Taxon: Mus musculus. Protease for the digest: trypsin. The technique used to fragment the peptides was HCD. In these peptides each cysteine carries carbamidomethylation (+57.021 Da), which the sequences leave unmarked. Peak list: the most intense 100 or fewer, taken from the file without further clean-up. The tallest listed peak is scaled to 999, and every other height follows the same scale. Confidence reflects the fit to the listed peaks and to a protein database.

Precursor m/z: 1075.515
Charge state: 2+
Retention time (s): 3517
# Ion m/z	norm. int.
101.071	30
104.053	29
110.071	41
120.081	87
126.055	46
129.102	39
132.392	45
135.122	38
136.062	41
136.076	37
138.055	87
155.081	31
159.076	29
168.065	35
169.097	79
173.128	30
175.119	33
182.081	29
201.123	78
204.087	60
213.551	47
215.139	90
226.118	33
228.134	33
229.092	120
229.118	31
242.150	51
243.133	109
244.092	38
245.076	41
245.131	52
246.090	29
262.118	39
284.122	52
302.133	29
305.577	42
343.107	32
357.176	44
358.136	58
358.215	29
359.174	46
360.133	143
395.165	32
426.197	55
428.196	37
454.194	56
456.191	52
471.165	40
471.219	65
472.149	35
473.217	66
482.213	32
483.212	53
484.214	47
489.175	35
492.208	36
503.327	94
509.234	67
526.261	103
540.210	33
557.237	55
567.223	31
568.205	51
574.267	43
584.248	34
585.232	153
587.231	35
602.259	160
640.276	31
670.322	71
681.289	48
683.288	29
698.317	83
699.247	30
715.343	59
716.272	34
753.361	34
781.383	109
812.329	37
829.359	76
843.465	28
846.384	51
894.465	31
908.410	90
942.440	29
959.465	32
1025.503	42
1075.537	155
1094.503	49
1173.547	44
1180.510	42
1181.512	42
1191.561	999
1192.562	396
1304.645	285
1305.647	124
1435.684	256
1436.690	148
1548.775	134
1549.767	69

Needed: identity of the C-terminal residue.
Tyrosine (Y)

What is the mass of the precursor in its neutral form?
The calculation (m/z − 1.00728) × 2 returns 2149.015 Da.

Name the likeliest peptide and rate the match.
LENNMLMLPSVRPEDAGTY [99%]

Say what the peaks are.
y1: 182.081
y8: 908.410
y10: 1094.503
y11: 1191.561
y12: 1304.645
y13: 1435.684
y14: 1548.775
b2: 243.133
b3: 357.176
b4: 471.219
b5: 602.259
b6: 715.343
b7: 846.384
b8: 959.465
y11-H2O: 1173.547
b4-NH3: 454.194
b5-H2O: 584.248
b5-NH3: 585.232
b6-NH3: 698.317
b7-NH3: 829.359
b8-NH3: 942.440
a2: 215.139
a5: 574.267
internal GT: 159.076
internal NN: 229.092
internal EN: 244.092
internal ED: 245.076
internal ML: 245.131
internal NM: 246.090
internal ENN: 358.136
internal LML: 358.215
internal NML: 359.174
internal NNM: 360.133
internal NNML: 473.217
internal ENNM: 489.175
imm(M): 104.053
imm(Y): 136.076
y11 isotope: 1192.562
y12 isotope: 1305.647
y13 isotope: 1436.690
y14 isotope: 1549.767

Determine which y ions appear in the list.
y1, y8, y10, y11, y12, y13 and y14.

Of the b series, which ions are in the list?
b2, b3, b4, b5, b6, b7 and b8.

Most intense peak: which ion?
Ion: y11. m/z: 1191.561. Corresponds to the last 11 residues (PSVRPEDAGTY), charge 1+.

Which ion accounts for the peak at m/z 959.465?
Assignment for m/z 959.465: b8, i.e. the first 8 residues (LENNMLML), charge 1+.